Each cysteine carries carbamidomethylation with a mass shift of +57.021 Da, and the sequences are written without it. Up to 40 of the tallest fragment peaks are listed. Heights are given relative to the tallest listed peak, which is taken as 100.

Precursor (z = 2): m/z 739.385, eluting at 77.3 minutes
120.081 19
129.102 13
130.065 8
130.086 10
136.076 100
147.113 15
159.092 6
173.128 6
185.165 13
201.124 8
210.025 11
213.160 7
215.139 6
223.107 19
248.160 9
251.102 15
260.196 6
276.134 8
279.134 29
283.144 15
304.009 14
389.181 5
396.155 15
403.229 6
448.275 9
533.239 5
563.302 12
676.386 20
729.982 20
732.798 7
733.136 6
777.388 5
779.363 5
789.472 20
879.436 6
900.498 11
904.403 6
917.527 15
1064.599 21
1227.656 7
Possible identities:
* YSYFQLLDSLTK - secure, 99%
Chemical formula: C70H104N14O21
Intensity explained: 66%
Bonds covered: 9 of 11
Protein match: Bifunctional peptidase and (3S)-lysyl hydroxylase JMJD7 (JMJD7, P0C870)
Residues: 300-311
Neutral mass: 1476.755 Da
Order not fixed by the main ion series: Y1-S2, S9-L10
Annotated peaks: immonium Y 136.076, y9 1064.599, y6 676.386, y7 789.472, immonium F 120.081, a2 223.107, y8 917.527, b2 251.102, y1 147.113, b3-H2O 396.155, y1-H2O 129.102, y5 563.302, y8-NH3 900.498, y1-NH3 130.086, y2 248.160, y4 448.275, int(FQ) 276.134, int(SL) 201.124, y10 1227.656, int(LT) 215.139, int(SL-CO) 173.128

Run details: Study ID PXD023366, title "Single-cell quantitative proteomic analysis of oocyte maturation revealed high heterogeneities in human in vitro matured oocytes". The analysed material came from Homo sapiens. Conditions of this sample: material: oocyte (single cell); time: germinal vesicle stage; treatment: none (immature). The peptides come from proteins digested with trypsin. Spectra were acquired by HCD fragmentation; the instrument was Q Exactive HF.